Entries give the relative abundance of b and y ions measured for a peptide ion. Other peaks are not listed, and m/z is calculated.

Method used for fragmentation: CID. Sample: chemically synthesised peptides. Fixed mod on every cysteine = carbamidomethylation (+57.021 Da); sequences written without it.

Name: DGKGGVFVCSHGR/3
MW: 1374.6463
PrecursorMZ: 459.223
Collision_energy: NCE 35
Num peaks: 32
151.079 1 b3++
173.056 3 b2
175.119 9 y1
185.103 7 y3++
208.100 3 b5++
232.140 14 y2
301.151 5 b3
308.635 43 y5++
331.169 7 b7++
358.169 33 y6++
358.172 33 b4
369.199 24 y3
380.703 17 b8++
415.194 18 b5
431.703 32 y7++
456.231 5 y4
481.237 3 y8++
504.234 14 b10++
509.748 22 y9++
514.262 23 b6
538.259 95 y10++
572.764 4 b11++
601.275 4 b12++
602.306 11 y11++
616.262 100 y5
630.817 7 y12++
661.330 59 b7
715.330 18 y6
760.399 26 b8
862.399 3 y7
920.429 2 b9
1007.461 1 b10

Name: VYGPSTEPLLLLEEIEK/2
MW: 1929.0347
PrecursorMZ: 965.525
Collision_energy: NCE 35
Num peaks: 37
276.155 1 y2
320.160 1 b3
389.239 1 y3
417.213 1 b4
504.245 1 b5
518.282 3 y4
550.334 1 y9++
598.860 1 y10++
605.293 2 b6
647.325 5 y5
663.382 1 y11++
713.906 1 y12++
734.336 12 b7
757.422 1 y13++
760.409 10 y6
805.948 66 y14++
831.388 2 b8
834.459 100 y15++
873.493 12 y7
915.990 12 y16++
944.472 2 b9
986.577 4 y8
1057.556 5 b10
1099.661 1 y9
1170.641 6 b11
1196.714 88 y10
1283.725 3 b12
1325.756 28 y11
1412.767 2 b13
1426.804 14 y12
1513.836 3 y13
1541.810 2 b14
1610.889 2 y14
1654.894 1 b15
1667.910 5 y15
1783.936 2 b16
1830.974 1 y16

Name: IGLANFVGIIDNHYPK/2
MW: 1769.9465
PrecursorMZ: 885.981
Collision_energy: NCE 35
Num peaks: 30
284.197 1 b3
355.234 1 b4
407.229 10 y3
469.277 5 b5
500.267 2 y8++
544.288 3 y4
578.311 2 y10++
616.345 6 b6
651.846 1 y11++
658.331 23 y5
682.870 2 b13++
708.867 14 y12++
715.414 10 b7
744.386 21 y13++
764.401 3 b14++
772.435 3 b8
773.358 27 y6
800.928 12 y14++
812.928 2 b15++
998.603 6 b10
999.526 17 y8
1056.547 100 y9
1113.630 14 b11
1155.616 41 y10
1227.673 1 b12
1302.684 16 y11
1364.732 12 b13
1416.727 12 y12
1487.764 1 y13
1527.795 26 b14

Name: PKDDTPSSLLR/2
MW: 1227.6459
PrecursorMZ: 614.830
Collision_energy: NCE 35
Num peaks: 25
175.119 1 y1
226.155 21 b2
288.179 4 y5++
288.203 4 y2
341.182 16 b3
371.174 1 b7++
387.229 7 y7++
401.287 2 y3
456.209 45 b4
471.232 1 b9++
488.319 5 y4
502.256 2 y9++
557.257 35 b5
566.304 47 y10++
575.351 4 y5
654.309 2 b6
672.404 74 y6
741.341 2 b7
773.452 69 y7
828.373 1 b8
888.479 38 y8
941.457 5 b9
1003.505 100 y9
1054.542 9 b10
1131.600 4 y10

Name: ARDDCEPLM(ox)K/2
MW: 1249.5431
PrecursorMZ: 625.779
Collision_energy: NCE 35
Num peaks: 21
228.146 3 b2
294.148 15 y2
343.172 9 b3
374.140 1 b6++
397.183 1 y6++
407.232 2 y3
422.666 13 b7++
458.199 46 b4
479.208 7 b8++
504.285 51 y4
552.726 12 b9++
590.260 2 y9++
618.230 7 b5
633.328 1 y5
747.273 100 b6
793.358 27 y6
844.325 5 b7
908.385 7 y7
957.409 43 b8
1023.412 6 y8
1104.445 21 b9

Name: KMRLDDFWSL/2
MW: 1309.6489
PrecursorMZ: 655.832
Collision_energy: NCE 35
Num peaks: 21
219.134 8 y2
260.143 1 b2
380.195 1 b6++
405.213 7 y3
416.244 4 b3
453.729 4 b7++
526.264 4 y8++
529.328 4 b4
546.768 100 b8++
552.282 11 y4
590.284 98 b9++
644.355 19 b5
667.309 1 y5
759.382 43 b6
782.336 1 y6
895.420 1 y7
906.450 26 b7
1051.521 4 y8
1092.530 30 b8
1179.562 2 b9
1182.561 6 y9

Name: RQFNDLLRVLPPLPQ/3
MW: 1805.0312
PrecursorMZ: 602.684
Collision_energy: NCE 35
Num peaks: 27
216.621 1 b3++
244.129 14 y2
357.213 1 y3
387.698 1 b6++
432.235 1 b3
444.240 1 b7++
454.266 1 y4
522.291 1 b8++
546.278 1 b4
551.319 14 y5
571.825 1 b9++
573.374 1 y10++
628.367 22 b10++
630.887 1 y11++
661.305 1 b5
664.403 1 y6
676.893 1 b11++
725.420 1 b12++
763.471 1 y7
774.389 1 b6
781.962 100 b13++
825.472 1 y14++
830.488 1 b14++
919.572 1 y8
1032.656 1 y9
1043.574 1 b8
1255.727 1 b10

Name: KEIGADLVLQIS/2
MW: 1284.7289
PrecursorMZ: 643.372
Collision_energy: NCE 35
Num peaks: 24
219.134 5 y2
258.145 1 b2
347.193 4 y3
364.203 1 b7++
371.229 4 b3
413.737 1 b8++
428.250 2 b4
460.277 9 y4
470.279 4 b9++
499.287 9 b5
534.308 33 b10++
559.345 4 y5
590.850 100 b11++
672.429 2 y6
727.398 8 b7
787.456 3 y7
826.467 28 b8
858.493 1 y8
915.515 2 y9
939.551 18 b9
1028.599 1 y10
1067.609 39 b10
1157.641 1 y11
1180.694 1 b11

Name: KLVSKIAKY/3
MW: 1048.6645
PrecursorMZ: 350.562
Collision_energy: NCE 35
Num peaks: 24
171.131 1 b3++
182.081 13 y1
191.110 1 y3++
214.647 1 b4++
242.186 1 b2
247.652 60 y4++
278.694 2 b5++
310.176 5 y2
311.700 3 y5++
335.237 7 b6++
341.255 4 b3
355.216 3 y6++
370.755 2 b7++
381.213 41 y3
404.750 43 y7++
428.287 6 b4
461.292 100 y8++
494.297 27 y4
556.382 12 b5
622.392 1 y5
669.466 1 b6
709.424 7 y6
740.503 3 b7
808.493 1 y7